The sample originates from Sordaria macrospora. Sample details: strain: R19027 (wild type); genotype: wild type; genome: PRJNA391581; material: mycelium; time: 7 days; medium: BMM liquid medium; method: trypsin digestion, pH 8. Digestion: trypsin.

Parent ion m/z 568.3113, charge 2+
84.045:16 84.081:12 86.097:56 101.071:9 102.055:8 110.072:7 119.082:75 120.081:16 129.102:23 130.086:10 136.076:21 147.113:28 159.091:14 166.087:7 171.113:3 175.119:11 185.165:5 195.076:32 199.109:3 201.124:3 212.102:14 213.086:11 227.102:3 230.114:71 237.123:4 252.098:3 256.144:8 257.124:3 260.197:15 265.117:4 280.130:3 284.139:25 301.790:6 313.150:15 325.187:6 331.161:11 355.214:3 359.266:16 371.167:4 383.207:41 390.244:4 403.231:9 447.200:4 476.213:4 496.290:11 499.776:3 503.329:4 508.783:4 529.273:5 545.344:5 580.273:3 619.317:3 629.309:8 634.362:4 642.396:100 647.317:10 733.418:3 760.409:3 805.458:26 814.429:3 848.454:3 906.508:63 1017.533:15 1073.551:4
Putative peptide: TQTYPWVIK (prob. 99%)
Elemental formula: C55H82N12O14
Matched intensity: 72%
Backbone bonds with an ion: 7 of 8
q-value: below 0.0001
Taxon: Sordaria macrospora
Interpreted peaks: 84.045 -> immonium Q-NH3; 84.081 -> immonium K-NH3; 86.097 -> immonium L/I; 101.071 -> immonium Q; 129.102 -> y1-H2O; 130.086 -> y1-NH3; 136.076 -> immonium Y; 147.113 -> y1; 159.091 -> immonium W; 212.102 -> b2-H2O; 213.086 -> b2-NH3; 230.114 -> b2; 237.123 -> internal TY-CO; 256.144 -> internal PW-CO; 260.197 -> y2; 265.117 -> internal TY; 284.139 -> internal PW; 313.150 -> b3-H2O; 331.161 -> b3; 359.266 -> y3; 383.207 -> internal PWV; 403.231 -> y6++; 447.200 -> internal YPW; 476.213 -> b4-H2O; 496.290 -> internal PWVI; 508.783 -> y8-H2O++; 545.344 -> y4; 642.396 -> y5; 805.458 -> y6; 906.508 -> y7; 1017.533 -> y8-NH3